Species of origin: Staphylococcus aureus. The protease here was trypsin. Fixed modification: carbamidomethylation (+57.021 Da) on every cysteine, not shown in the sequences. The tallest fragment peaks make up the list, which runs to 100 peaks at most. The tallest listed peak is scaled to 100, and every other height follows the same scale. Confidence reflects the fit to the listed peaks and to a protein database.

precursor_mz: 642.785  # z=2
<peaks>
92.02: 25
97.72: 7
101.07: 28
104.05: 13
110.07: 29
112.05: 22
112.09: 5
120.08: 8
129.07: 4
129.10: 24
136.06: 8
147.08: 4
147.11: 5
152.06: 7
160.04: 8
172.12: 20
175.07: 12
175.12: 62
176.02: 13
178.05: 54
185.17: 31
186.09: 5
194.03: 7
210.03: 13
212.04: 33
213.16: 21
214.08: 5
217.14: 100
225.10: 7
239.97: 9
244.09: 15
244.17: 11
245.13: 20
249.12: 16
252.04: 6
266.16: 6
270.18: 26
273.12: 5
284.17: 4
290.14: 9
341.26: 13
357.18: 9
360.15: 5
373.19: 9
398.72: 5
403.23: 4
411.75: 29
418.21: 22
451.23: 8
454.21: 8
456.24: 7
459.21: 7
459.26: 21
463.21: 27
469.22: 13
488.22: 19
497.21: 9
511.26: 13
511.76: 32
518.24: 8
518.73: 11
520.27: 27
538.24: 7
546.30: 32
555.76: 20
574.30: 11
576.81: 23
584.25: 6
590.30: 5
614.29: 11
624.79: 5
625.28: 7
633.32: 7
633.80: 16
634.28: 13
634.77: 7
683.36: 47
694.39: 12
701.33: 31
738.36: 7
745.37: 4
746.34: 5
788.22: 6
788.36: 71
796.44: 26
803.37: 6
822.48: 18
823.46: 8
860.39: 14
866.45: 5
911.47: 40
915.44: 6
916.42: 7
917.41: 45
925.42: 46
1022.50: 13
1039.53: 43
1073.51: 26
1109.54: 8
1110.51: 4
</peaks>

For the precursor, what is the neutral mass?
(m/z − 1.00728) × 2 = 1283.555 Da.

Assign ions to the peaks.
175.12 [y1+ +R], 451.23 [y3+ +FE], 614.29 [y4+ +Y], 701.33 [y5+ +S], 788.36 [y6+ +S], 925.42 [y7+ +H], 463.21 [y7++], 1110.51 [y9+ +GQ], 555.76 [y9++], 175.07 [b2+ +SS], 360.15 [b4+ +GQ], 497.21 [b5+ +H], 584.25 [b6+ +S], 454.21 [y7-H2O++], 518.24 [y8-H2O++], 518.73 [y8-NH3++], 214.08 [b3-H2O+], 147.08 [a2+], 469.22 [a5+], 273.12 [int(SGQ)], 101.07 [immonium Q], 110.07 [immonium H], 112.09 [immonium R-NH3], 120.08 [immonium F]

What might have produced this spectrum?
  SSGQHSSYFER	0.99

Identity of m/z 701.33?
You are looking at y5+ at m/z 701.33, which corresponds to the last 5 residues (SYFER), charge 1+.

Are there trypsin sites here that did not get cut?
None.